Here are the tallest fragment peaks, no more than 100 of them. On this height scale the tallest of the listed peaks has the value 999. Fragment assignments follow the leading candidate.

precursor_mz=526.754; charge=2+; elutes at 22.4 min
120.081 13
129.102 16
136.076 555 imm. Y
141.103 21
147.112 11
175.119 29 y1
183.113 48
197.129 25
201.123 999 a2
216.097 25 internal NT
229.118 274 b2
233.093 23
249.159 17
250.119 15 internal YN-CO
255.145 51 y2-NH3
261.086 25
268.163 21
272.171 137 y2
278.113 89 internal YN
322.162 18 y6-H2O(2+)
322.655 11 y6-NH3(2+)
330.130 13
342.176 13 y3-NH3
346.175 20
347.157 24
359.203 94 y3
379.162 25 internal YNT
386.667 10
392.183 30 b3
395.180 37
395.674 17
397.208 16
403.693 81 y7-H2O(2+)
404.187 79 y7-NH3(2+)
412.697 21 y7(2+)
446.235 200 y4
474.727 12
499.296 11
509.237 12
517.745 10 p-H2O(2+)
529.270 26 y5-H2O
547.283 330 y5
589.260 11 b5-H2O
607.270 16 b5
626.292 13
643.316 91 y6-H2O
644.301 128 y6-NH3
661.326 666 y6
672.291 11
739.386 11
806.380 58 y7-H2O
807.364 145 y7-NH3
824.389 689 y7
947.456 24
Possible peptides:
* DLYNTSSPR	confident
Modified residues: none
Formula: C44H69N13O17
Share of listed intensity explained: 92%
Bond coverage: 7 of 8
Observed mass: 1051.493 Da
Residues the ladder does not order: D1-L2

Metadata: Conditions of this sample: run type: standard. Fragmented using HCD. Source: synthetic peptides.